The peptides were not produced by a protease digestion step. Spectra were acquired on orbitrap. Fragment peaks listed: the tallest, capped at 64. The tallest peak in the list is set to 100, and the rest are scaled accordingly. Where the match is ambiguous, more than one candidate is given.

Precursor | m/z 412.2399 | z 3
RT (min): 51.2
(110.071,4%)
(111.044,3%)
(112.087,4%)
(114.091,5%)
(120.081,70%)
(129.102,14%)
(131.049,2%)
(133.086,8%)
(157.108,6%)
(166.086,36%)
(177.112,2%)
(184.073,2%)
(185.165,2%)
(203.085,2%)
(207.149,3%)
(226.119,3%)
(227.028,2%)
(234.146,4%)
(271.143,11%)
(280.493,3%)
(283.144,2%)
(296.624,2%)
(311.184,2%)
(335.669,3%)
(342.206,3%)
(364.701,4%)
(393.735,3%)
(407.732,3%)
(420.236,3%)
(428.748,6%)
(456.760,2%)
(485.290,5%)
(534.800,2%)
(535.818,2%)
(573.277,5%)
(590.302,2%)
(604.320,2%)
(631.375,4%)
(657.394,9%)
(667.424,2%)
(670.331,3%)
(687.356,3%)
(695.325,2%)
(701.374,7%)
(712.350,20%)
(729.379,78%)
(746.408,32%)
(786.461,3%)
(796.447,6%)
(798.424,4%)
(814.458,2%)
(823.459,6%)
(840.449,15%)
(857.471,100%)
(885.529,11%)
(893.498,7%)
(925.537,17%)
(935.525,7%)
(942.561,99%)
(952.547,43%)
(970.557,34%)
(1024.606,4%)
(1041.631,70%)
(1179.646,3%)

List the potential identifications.
1. RPGRFDKLVF [99%]

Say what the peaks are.
Imm-R-NH3	112.087
Imm-F	120.081
y1+	166.086
b4++	234.146
b3+	311.184
b7-H2O++	420.236
int PGRFD	573.277
int PGRFDK	701.374
b6-NH3+	712.350
b6+	729.379
b7-NH3+	840.449
b7+	857.471
a8+	942.561
b8-H2O+	952.547
b8+	970.557

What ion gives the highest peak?
For m/z 857.471, the assignment is b7+: the first 7 residues (RPGRFDK), charge 1+.

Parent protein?
Peroxisomal ATPase PEX6 (PEX6, Q13608), residues 860 to 869.

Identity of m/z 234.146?
m/z: 234.146 | Ion: b4++ | Description: the first 4 residues (RPGR), charge 2+